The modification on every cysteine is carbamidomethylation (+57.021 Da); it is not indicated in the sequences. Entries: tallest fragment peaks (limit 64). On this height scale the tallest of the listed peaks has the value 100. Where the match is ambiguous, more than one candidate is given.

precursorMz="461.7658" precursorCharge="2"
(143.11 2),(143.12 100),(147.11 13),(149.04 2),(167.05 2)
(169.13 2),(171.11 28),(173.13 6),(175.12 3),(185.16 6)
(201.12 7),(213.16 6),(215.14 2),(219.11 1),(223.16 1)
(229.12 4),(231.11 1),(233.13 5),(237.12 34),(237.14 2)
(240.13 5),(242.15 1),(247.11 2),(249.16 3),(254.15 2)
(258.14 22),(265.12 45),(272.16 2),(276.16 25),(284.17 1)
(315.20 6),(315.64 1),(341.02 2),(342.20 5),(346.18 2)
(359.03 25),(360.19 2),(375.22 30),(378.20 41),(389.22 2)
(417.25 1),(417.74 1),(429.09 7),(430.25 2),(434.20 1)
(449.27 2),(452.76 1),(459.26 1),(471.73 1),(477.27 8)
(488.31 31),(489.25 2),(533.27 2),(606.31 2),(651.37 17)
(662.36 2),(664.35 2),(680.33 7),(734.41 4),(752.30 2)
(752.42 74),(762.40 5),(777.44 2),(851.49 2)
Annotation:
mz,ion
147.11,y1 +K
276.16,y2 +E
375.22,y3 +V
488.31,y4 +L
651.37,y5 +Y
752.42,y6 +T
851.49,y7 +V
171.11,b2 +AV
272.16,b3 +T
258.14,y2-H2O
734.41,y6-H2O
417.25,y7-H2O++
417.74,y7-NH3++
254.15,b3-H2O
143.12,a2
452.76,prec-H2O++
173.13,internal VT-CO
185.16,internal LV-CO
201.12,internal VT
213.16,internal LV
229.12,internal VE
237.12,internal TY-CO
247.11,internal TY-H2O
265.12,internal TY
342.20,internal LVE
360.19,internal TYL-H2O
378.20,internal TYL
477.27,internal VTYL
Best match: AVTYLVEK [very high]
Modifications: none; Elemental formula: C43H71N9O13; Precursor error: -0.1 ppm; Explained intensity: 82%; Protein: Glutamine-dependent NAD(+) synthetase (nadE, A0A1Z3N3V3); Neutral mass: 921.517 Da; Order not fixed by the main ion series: none

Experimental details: Experimental condition: organism: Bdellovibrio bacteriovorus; material: cells; extract: whole cell extract; method: Q Exactive, HCD, 120 min gradient. The proteins were cleaved with trypsin. Fragmentation method: HCD.